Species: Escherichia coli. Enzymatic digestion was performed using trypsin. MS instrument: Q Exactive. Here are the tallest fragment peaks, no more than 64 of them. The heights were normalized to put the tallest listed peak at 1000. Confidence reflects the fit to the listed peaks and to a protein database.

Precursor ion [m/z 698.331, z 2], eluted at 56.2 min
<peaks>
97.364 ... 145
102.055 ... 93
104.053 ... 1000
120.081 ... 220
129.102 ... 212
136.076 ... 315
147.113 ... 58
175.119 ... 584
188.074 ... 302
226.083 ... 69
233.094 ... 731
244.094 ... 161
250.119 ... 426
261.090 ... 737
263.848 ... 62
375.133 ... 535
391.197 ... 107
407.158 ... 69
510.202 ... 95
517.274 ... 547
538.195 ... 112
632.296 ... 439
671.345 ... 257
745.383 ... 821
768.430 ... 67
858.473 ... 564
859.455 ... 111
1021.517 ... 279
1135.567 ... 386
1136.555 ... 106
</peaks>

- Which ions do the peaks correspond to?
  102.055 = immonium E, 104.053 = immonium M, 136.076 = immonium Y, 175.119 = y1+, 226.083 = internal EN-H2O, 233.094 = a2+, 244.094 = internal EN, 261.090 = b2+, 375.133 = b3+, 391.197 = internal NYL, 407.158 = internal ENY, 510.202 = a4+, 517.274 = y4+, 538.195 = b4+, 632.296 = y5+, 745.383 = y6+, 858.473 = y7+, 1021.517 = y8+, 1135.567 = y9+

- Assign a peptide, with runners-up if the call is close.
  MENYLIDNLDR (99%)

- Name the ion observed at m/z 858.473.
  m/z 858.473 is due to y7+, that is, the last 7 residues (LIDNLDR), charge 1+.